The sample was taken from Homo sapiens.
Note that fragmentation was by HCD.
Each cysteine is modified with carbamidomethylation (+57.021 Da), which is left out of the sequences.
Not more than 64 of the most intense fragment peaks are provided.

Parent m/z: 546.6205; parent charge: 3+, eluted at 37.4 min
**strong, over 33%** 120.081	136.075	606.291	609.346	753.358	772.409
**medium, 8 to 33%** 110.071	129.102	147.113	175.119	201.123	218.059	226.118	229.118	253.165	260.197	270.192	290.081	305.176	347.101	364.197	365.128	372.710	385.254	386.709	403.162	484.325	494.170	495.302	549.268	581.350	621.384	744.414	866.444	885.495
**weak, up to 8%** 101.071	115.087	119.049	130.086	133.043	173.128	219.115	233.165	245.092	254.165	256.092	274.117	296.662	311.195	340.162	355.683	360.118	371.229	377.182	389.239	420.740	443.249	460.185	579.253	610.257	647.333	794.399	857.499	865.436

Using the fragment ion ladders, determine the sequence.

The uncharged mass of the precursor at m/z 546.6205 (3+) is 1636.840 Da.

y series, read from the C-terminus, starting from water plus a proton (19.018):
y1 147.113: +128.095 = K
y2 260.197: +113.084 = L/I
y3 389.239: +129.042 = E
y4 549.268: +160.029 = C(+57.02)
y5 606.291: +57.023 = G
y6 753.358: +147.067 = F
y7 866.444: +113.086 = L/I
From the last y ion to the intact peptide (MH+): 771.40 = a gap of unknown composition

b series | from N-terminus | start H+ (1.007):
b2 270.192: +269.185 = a gap that could be L/I + R
b4 495.302: +225.110 = a gap that could be P + Q
b5 609.346: +114.044 = N
b6 772.409: +163.063 = Y
b7 885.495: +113.086 = L/I

The steps fix (269.185 Da)(225.110 Da)NYLFGCELK, where a mass stands for residues that they leave open. Mass does not tell L from I, so L stands for either.

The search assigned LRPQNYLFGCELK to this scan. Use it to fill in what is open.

LR accounts for the 269.185 gap (calc. 269.185).
PQ accounts for the 225.110 gap (calc. 225.111).
The peptide's calculated mass is 1636.840 Da.

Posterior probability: 0.99
Annotation: 101.071 (imm(Q)), 120.081 (imm(F)), 129.102 (y1-H2O+), 130.086 (y1-NH3+), 133.043 (imm(C(cam))), 136.075 (imm(Y)), 147.113 (y1+), 175.119 (b3-H2O++), 218.059 (internal GC), 226.118 (internal PQ), 253.165 (b2-NH3+), 260.197 (y2+), 270.192 (b2+), 290.081 (internal CE), 296.662 (b5-NH3++), 305.176 (b5++), 340.162 (internal PQN), 347.101 (internal GCE), 365.128 (internal FGC), 371.229 (y3-H2O+), 377.182 (y6++), 386.709 (b6++), 389.239 (y3+), 403.162 (internal CEL), 443.249 (b7++), 460.185 (internal GCEL), 494.170 (internal FGCE), 495.302 (b4+), 549.268 (y4+), 581.350 (a5+), 606.291 (y5+), 609.346 (b5+), 744.414 (a6+), 753.358 (y6+), 772.409 (b6+), 857.499 (a7+), 866.444 (y7+), 885.495 (b7+)